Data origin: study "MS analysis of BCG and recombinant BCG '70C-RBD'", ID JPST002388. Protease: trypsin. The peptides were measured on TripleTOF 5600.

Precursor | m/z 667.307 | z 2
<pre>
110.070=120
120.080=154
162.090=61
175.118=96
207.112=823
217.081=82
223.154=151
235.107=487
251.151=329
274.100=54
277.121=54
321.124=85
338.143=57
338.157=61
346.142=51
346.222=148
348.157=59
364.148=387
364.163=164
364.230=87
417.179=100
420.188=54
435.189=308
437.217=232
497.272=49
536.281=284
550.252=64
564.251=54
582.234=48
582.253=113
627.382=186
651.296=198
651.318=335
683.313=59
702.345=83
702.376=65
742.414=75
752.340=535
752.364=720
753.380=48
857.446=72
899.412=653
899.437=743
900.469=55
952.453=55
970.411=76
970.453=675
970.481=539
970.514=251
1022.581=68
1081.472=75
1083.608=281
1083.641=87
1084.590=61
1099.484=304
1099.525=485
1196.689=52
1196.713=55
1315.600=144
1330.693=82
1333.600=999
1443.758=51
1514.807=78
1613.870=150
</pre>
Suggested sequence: SFEAFTDVVM[+31.9898]R
ID confidence: 85%
Not ruled out: -
Modifications: dioxidation on M10; Monoisotopic mass: 1332.6020 Da; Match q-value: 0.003; Measured neutral mass: 1332.599 Da; Order not shown by the fragments: S1-F2
Interpreted peaks:
- imm. F, 120.080
- y1, 175.118
- a2, 207.112
- internal TD, 217.081
- b2, 235.107
- internal FE, 277.121
- y2-NH3, 321.124
- y2, 338.143
- b3-H2O, 346.142
- internal FEA, 348.157
- b3, 364.148
- b4-H2O, 417.179
- y3-NH3, 420.188
- b4, 435.189
- y3, 437.217
- y4, 536.281
- y9 2+, 550.252
- b5-H2O, 564.251
- b5, 582.253
- y5, 651.318
- b6, 683.313
- y6, 752.364
- y6 M+1, 753.380
- y7, 899.437
- y8-H2O, 952.453
- y8, 970.453
- y9-H2O, 1081.472
- y9, 1099.525
- precursor, 1333.600